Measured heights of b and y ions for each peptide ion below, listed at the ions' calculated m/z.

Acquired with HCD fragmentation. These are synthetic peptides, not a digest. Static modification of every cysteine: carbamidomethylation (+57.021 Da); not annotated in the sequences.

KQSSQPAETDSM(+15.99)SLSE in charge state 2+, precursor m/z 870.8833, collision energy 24
148.060;4% [y1+]  235.092;39% [y2+]  257.161;3% [b2+]  344.193;4% [b3+]  348.177;10% [y3+]  431.225;8% [b4+]  435.209;10% [y4+]  559.283;100% [b5+]  580.265;3% [b11++]  582.244;4% [y5+]
653.783;8% [b12++]  656.336;5% [b6+]  669.276;7% [y6+]  697.299;31% [b13++]  727.373;21% [b7+]  753.841;45% [b14++]  784.303;3% [y7+]  797.357;37% [b15++]  856.416;42% [b8+]  885.351;18% [y8+]
957.464;13% [b9+]  1014.393;7% [y9+]  1072.491;13% [b10+]  1085.430;2% [y10+]  1159.523;7% [b11+]  1182.483;49% [y11+]  1306.558;10% [b12+]  1310.542;3% [y12+]  1393.590;6% [b13+]  1506.674;2% [b14+]

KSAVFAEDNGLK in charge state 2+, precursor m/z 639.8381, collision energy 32
147.113;83% [y1+]  216.134;26% [b2+]  260.197;11% [y2+]  287.171;13% [b3+]  317.218;13% [y3+]  386.240;25% [b4+]  431.261;46% [y4+]  510.243;8% [b10++]  546.288;31% [y5+]  675.331;28% [y6+]
746.368;56% [y7+]  848.415;41% [b8+]  893.436;100% [y8+]  992.505;34% [y9+]  1063.542;40% [y10+]  1150.574;66% [y11+]

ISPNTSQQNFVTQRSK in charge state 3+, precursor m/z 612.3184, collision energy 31
147.113;7% [y1+]  201.123;23% [b2+]  310.180;8% [y5++]  359.714;4% [y6++]  390.246;2% [y3+]  433.248;2% [y7++]  518.305;7% [y4+]  554.299;2% [y9++]  618.328;7% [y10++]  619.352;48% [y5+]
661.844;22% [y11++]  712.368;38% [y12++]  718.421;26% [y6+]  769.390;47% [y13++]  817.916;100% [y14++]  861.432;24% [y15++]  865.489;9% [y7+]  979.532;9% [y8+]  1107.591;6% [y9+]

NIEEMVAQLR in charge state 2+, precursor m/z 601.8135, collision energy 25
175.119;5% [y1+]  228.134;39% [b2+]  288.203;4% [y2+]  357.177;10% [b3+]  416.262;7% [y3+]  486.219;9% [b4+]  487.299;25% [y4+]  488.250;1% [y8++]  544.792;1% [y9++]  586.367;17% [y5+]
617.260;4% [b5+]  716.328;4% [b6+]  717.408;20% [y6+]  787.365;1% [b7+]  846.450;31% [y7+]  975.493;100% [y8+]

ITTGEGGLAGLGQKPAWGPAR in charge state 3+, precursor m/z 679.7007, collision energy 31
175.119;9% [y1+]  215.139;42% [b2+]  329.177;4% [y6++]  343.209;4% [y3+]  377.703;5% [y7++]  400.230;15% [y4+]  441.751;4% [y8++]  502.251;4% [b5+]  559.272;4% [b6+]  586.310;10% [y5+]
590.833;3% [y11++]  619.344;18% [y12++]  654.862;32% [y13++]  711.404;9% [y14++]  739.915;17% [y15++]  754.399;66% [y7+]  768.426;79% [y16++]  832.947;21% [y17++]  861.458;69% [y18++]  882.494;15% [y8+]
911.982;100% [y19++]  962.505;41% [y20++]  1010.553;8% [y9+]  1067.574;20% [y10+]  1237.680;12% [y12+]  1308.717;8% [y13+]

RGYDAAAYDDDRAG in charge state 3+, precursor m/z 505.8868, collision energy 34
147.076;2% [y2+]  246.614;1% [b4++]  282.132;3% [b5++]  303.178;28% [y3+]  317.651;2% [b6++]  324.633;1% [y6++]  377.193;3% [b3+]  406.164;4% [y7++]  418.204;62% [y4+]  492.215;67% [b9++]
492.220;67% [b4+]  533.231;56% [y5+]  563.257;74% [b5+]  634.294;90% [b6+]  648.258;100% [y6+]  685.292;1% [b12++]  705.331;67% [b7+]  811.322;45% [y7+]  868.395;1% [b8+]  882.359;17% [y8+]
953.396;1% [y9+]

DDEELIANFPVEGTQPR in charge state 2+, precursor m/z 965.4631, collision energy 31
175.119;4% [y1+]  231.061;12% [b2+]  272.172;20% [y2+]  360.104;24% [b3+]  400.230;4% [y3+]  442.235;1% [y8++]  489.146;56% [b4+]  501.278;2% [y4+]  558.299;25% [y5+]  602.230;45% [b5+]
687.342;13% [y6+]  715.314;12% [b6+]  883.463;100% [y8+]  900.395;2% [b8+]  1030.532;37% [y9+]  1047.463;10% [b9+]  1144.575;42% [y10+]  1215.612;77% [y11+]  1328.696;25% [y12+]  1441.780;3% [y13+]

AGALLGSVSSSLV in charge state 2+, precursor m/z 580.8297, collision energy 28
118.086;100% [y1+]  129.066;8% [b2+]  200.103;26% [b3+]  231.170;49% [y2+]  313.187;57% [b4+]  426.271;45% [b5+]  483.293;11% [b6+]  492.266;14% [y5+]  570.325;15% [b7+]  591.335;10% [y6+]
669.393;19% [b8+]  756.425;22% [b9+]  848.472;15% [y9+]  930.489;27% [b11+]